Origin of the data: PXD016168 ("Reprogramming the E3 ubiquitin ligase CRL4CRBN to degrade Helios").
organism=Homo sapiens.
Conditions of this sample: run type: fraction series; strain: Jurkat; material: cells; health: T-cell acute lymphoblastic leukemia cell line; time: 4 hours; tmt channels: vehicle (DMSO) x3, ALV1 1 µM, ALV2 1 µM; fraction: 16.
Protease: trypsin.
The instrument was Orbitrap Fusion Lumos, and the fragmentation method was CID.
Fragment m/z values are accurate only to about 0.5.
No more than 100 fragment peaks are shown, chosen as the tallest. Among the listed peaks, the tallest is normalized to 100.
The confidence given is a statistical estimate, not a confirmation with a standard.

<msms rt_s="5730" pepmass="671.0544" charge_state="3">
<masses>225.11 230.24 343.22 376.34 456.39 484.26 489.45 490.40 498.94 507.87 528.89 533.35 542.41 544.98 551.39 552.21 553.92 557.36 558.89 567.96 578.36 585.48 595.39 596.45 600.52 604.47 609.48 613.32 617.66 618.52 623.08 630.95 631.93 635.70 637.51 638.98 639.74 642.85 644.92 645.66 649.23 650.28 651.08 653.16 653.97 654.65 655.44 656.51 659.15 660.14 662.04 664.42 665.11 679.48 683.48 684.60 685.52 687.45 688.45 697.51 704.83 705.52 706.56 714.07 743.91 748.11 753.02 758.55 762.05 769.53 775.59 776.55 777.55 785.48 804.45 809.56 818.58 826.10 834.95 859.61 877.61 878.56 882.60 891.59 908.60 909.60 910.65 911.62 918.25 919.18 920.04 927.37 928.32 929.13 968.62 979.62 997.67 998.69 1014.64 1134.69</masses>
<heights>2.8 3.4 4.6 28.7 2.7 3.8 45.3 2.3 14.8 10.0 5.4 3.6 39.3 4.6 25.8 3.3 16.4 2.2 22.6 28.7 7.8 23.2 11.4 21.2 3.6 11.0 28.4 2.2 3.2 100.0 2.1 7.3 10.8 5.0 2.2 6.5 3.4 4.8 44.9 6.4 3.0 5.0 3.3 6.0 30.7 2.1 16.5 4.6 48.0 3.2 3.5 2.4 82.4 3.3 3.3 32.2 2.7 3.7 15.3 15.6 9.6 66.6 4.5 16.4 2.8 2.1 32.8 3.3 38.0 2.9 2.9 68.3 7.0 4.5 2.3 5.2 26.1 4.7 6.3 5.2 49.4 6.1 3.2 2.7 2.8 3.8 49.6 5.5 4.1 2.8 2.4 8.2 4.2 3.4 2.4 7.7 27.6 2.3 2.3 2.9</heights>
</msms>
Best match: (+229.16)-ILEVPESHTASELK(+229.16) (prob. 99%)
Molecular formula: C84[13C]8H153N19[15N]2O28 | Theoretical neutral mass: 2010.1403 Da | Precursor mass error: +0.5 ppm | Intensity explained: 67% | Cleavages seen: 11 of 13 | Precursor neutral mass: 2010.141 Da | Residues the ladder does not order: I1-L2, P5-E6
Ions assigned:
376.34 → y(1)
489.45 → y(2)
618.52 → y(3)
705.52 → y(4)
776.55 → y(5)
877.61 → y(6)
1014.64 → y(7)
507.87 → y(7)++
551.39 → y(8)++
664.42 → y(10)++
714.07 → y(11)++
456.39 → b(2)
585.48 → b(3)
684.60 → b(4)
910.65 → b(6)
997.67 → b(7)
1134.69 → b(8)
567.96 → b(8)++
653.97 → b(10)++
697.51 → b(11)++
762.05 → b(12)++
818.58 → b(13)++
600.52 → y(3)-H2O
758.55 → y(5)-H2O
859.61 → y(6)-H2O
498.94 → y(7)-H2O++
655.44 → y(10)-H2O++
979.62 → b(7)-H2O
558.89 → b(8)-H2O++
609.48 → b(9)-H2O++
644.92 → b(10)-H2O++
753.02 → b(12)-H2O++
688.45 → y(4)-NH3 or b(11)-H2O++
685.52 → b(4) isotope
706.56 → y(4) isotope
777.55 → y(5) isotope
878.56 → y(6) isotope
911.62 → b(6) isotope
998.69 → b(7) isotope